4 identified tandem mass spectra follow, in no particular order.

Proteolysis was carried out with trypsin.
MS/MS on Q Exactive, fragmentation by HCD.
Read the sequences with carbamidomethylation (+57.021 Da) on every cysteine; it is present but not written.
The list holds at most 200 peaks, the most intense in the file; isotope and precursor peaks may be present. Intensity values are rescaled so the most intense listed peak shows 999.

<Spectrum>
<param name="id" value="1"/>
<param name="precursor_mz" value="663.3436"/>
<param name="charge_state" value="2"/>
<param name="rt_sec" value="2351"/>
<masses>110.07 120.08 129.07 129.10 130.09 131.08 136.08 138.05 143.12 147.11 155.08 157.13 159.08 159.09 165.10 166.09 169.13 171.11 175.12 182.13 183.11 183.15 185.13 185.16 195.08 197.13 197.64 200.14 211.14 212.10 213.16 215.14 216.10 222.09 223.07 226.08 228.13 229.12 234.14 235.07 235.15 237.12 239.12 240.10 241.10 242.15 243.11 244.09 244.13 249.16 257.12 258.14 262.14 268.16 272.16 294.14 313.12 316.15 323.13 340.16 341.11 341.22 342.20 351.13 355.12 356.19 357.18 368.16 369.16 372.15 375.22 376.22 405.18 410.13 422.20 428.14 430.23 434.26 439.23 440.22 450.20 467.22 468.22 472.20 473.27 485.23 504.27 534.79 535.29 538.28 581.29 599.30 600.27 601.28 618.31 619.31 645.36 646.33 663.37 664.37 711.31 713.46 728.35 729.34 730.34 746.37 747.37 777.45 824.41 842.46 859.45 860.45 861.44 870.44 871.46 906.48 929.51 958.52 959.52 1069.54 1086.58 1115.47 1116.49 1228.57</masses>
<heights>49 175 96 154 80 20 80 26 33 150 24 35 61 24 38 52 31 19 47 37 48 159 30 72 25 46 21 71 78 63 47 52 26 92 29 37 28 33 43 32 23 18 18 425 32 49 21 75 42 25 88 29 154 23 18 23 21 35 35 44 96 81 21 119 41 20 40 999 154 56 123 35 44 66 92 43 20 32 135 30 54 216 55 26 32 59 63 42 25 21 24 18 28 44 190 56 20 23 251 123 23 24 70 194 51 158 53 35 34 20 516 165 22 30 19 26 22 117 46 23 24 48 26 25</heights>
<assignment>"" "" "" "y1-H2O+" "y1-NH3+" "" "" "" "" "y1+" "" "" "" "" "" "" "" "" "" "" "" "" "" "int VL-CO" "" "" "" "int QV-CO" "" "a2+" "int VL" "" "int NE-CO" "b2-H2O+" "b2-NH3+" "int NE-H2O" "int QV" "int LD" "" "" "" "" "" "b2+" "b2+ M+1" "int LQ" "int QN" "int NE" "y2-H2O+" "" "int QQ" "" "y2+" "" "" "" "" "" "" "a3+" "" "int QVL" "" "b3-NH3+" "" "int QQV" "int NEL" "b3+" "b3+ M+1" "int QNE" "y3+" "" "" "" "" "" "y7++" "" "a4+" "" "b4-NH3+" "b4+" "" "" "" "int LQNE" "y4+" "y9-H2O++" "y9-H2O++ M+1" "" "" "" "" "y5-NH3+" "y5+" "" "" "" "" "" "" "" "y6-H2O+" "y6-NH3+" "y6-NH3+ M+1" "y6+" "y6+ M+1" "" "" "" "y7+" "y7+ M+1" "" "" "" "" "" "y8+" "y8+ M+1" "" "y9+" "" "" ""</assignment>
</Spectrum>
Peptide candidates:
1. (-17.03)-QQQVLQNELDK	90%
Cleavages seen: 9 of 10
Precursor neutral mass: 1324.673 Da

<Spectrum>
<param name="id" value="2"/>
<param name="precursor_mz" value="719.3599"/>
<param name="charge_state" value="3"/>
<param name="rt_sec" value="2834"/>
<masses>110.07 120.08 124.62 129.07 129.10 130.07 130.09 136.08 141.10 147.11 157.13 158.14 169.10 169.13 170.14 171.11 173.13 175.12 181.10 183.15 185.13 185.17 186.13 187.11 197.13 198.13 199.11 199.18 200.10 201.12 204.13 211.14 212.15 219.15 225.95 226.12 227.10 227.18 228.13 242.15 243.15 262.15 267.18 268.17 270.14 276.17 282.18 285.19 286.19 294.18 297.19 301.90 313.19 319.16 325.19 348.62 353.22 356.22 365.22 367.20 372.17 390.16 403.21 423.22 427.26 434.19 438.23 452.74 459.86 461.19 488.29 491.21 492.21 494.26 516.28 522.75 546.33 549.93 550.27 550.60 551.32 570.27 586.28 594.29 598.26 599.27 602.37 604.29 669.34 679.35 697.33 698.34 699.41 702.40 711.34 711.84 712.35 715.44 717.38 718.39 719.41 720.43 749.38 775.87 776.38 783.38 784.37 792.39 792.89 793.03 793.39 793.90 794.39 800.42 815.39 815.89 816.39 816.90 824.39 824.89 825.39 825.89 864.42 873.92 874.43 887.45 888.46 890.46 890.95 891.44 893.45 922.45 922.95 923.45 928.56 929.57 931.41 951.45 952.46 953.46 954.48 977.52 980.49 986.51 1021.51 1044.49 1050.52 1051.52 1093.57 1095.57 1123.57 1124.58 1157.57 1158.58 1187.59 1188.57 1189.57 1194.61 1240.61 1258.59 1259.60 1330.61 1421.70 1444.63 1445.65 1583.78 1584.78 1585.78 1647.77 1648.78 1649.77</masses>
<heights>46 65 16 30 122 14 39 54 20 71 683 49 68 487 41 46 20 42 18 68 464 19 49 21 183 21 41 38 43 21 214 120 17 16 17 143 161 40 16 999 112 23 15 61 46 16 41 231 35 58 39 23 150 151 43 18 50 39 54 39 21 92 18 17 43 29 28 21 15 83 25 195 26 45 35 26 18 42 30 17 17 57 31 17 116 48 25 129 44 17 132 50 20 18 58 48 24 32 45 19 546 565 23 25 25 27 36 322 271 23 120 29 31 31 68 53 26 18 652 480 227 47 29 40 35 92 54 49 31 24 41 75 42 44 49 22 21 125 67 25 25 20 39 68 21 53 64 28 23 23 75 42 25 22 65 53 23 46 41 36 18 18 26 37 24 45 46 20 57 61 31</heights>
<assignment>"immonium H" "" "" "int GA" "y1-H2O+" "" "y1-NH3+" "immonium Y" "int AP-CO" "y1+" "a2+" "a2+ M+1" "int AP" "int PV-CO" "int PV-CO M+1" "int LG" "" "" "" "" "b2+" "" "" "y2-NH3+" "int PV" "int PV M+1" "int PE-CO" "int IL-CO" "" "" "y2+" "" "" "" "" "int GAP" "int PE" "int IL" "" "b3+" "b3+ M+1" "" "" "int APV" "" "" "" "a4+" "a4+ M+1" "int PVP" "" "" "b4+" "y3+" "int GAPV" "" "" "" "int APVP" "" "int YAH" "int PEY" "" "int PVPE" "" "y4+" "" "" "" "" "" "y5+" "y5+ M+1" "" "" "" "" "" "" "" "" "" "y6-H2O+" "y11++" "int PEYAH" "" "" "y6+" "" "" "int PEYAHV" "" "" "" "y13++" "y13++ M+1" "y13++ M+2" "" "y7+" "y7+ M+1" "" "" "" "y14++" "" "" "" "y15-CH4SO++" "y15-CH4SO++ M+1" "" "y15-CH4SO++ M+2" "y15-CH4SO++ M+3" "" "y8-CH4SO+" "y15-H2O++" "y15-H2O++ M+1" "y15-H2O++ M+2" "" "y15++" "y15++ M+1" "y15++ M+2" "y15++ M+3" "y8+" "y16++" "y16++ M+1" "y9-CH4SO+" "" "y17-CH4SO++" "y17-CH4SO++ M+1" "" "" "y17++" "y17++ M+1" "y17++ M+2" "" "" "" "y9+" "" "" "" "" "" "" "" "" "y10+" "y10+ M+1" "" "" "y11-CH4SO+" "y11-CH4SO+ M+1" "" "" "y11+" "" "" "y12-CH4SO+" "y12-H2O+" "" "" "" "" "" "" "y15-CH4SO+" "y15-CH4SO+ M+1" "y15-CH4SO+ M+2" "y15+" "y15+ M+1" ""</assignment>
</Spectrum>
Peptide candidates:
1. ALGAPVPEYAHVSM(+15.99)ILGDDGK	99%
Cleavages seen: 18 of 20
Precursor neutral mass: 2155.058 Da

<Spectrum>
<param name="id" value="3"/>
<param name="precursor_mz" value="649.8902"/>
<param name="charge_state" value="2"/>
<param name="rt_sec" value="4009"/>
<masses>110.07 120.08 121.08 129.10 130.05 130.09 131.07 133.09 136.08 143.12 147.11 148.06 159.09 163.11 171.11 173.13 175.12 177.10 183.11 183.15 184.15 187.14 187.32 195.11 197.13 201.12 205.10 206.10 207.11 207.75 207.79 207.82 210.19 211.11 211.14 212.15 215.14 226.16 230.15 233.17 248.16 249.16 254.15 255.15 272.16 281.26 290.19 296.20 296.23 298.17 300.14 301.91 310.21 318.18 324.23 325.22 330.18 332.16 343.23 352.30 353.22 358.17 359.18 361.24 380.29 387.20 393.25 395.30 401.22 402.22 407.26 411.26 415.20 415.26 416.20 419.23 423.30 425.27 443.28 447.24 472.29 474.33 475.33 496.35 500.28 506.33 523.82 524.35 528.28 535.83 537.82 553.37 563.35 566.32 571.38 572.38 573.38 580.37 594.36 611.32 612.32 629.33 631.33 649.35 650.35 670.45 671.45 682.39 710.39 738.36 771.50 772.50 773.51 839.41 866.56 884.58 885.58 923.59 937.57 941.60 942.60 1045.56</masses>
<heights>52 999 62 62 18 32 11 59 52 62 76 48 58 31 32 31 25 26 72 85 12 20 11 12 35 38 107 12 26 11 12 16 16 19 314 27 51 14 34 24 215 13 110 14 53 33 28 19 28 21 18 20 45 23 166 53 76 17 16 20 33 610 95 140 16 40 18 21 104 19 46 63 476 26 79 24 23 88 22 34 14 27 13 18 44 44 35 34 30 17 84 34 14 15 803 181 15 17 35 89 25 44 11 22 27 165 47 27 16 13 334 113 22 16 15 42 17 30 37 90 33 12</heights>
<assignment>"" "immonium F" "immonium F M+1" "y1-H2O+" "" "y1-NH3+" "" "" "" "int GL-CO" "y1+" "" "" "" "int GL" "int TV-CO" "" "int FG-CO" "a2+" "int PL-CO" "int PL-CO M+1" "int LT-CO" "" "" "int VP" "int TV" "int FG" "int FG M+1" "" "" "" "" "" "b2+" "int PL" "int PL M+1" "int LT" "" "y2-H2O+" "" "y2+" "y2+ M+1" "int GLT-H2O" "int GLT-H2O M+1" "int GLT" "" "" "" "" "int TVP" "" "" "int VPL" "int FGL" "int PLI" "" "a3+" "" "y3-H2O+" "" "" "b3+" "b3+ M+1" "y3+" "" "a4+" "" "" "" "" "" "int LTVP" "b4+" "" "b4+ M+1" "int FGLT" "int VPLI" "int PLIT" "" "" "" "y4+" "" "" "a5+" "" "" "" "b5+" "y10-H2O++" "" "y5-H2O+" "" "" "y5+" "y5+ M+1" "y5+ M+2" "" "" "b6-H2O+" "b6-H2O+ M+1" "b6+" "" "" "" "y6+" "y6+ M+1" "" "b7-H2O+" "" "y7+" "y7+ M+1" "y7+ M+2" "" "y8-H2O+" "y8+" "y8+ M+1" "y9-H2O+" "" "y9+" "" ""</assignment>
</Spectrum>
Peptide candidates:
1. (-17.03)-QVFGLTVPLITK	99%
Cleavages seen: 10 of 11
Precursor neutral mass: 1297.766 Da

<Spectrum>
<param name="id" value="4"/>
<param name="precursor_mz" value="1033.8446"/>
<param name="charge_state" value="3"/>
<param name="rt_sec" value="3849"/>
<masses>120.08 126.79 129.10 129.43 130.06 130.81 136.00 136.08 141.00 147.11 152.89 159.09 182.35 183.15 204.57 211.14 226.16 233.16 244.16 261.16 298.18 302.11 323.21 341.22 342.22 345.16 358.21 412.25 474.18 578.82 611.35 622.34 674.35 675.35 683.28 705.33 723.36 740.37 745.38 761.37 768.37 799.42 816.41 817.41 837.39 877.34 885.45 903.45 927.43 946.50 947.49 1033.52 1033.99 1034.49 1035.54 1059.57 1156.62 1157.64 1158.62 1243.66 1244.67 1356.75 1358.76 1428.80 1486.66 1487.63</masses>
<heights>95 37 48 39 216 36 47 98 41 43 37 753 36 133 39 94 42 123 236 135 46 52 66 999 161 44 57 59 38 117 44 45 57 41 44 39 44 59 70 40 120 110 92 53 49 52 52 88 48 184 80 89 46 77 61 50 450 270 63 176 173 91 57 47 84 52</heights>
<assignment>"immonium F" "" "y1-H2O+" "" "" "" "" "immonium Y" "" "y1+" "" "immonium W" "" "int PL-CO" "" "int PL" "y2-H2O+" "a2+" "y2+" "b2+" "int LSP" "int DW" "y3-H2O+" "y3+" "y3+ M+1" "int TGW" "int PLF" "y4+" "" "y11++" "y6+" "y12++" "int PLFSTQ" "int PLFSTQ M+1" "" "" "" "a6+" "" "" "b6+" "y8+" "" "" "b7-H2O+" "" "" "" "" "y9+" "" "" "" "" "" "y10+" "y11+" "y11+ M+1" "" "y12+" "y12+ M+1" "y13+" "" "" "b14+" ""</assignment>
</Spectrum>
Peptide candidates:
1. LFYTGWSASTGEADWALSPLFSTQAAPPK	99%
Cleavages seen: 14 of 28
Precursor neutral mass: 3098.512 Da